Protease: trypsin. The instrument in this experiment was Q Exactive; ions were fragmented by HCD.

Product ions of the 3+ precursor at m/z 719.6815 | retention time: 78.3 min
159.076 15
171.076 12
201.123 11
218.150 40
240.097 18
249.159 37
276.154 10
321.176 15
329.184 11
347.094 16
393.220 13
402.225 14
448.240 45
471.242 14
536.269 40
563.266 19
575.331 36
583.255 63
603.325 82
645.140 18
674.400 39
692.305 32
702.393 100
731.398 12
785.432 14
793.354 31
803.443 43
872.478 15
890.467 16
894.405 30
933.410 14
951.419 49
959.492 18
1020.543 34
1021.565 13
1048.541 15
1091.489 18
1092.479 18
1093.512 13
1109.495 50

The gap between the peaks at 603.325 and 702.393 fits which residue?
For a gap of 99.068, the match is valine (V), with residue mass 99.068.

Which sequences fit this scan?
ERFGIVTSSAGTGTTEDTEAK
Confidence: 0.99
Close rivals: none

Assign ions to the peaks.
int. SA (159.076), y2-17 (201.123), y2 (218.150), y3-18 (329.184), b7-18^2 (393.220), b7^2 (402.225), y4 (448.240), y5 (563.266), a5 (575.331), b5 (603.325), a6 (674.400), y6 (692.305), b6 (702.393), b7-18 (785.432), y7 (793.354), b7 (803.443), b8 (890.467), y8 (894.405), y9-18 (933.410), y9 (951.419), b9-18 (959.492), a10 (1020.543), b10 (1048.541), y11-18 (1091.489), y11 (1109.495)

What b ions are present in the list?
b5, b6, b7, b8 and b10.